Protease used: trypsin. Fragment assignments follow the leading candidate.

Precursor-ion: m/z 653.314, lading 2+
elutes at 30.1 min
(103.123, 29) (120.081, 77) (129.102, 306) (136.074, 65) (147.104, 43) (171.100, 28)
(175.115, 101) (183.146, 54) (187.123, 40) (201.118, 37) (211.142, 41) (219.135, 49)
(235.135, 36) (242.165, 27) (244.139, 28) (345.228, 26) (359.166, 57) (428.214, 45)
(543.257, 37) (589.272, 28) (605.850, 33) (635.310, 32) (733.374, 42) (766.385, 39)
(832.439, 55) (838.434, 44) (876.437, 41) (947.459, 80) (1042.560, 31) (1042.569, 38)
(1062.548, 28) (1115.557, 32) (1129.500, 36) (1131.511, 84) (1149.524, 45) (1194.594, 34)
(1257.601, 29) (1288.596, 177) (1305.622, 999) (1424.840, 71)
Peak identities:
947.46 → y7+
1149.52 → y9+ +SD
244.14 → b2+ +RS
359.17 → b3+ +D
766.39 → b6+ +FIF
1131.51 → b9+ +YSD
1305.62 → parent+
120.08 → immonium F
136.07 → immonium Y
Proposed sequence: RSDFIFYSDR
Confidence: 99%
Modified residues: none; Chemical formula: C59H84N16O18; Share of listed intensity explained: 47%; Bond coverage: 5 of 9; Measured neutral mass: 1304.613 Da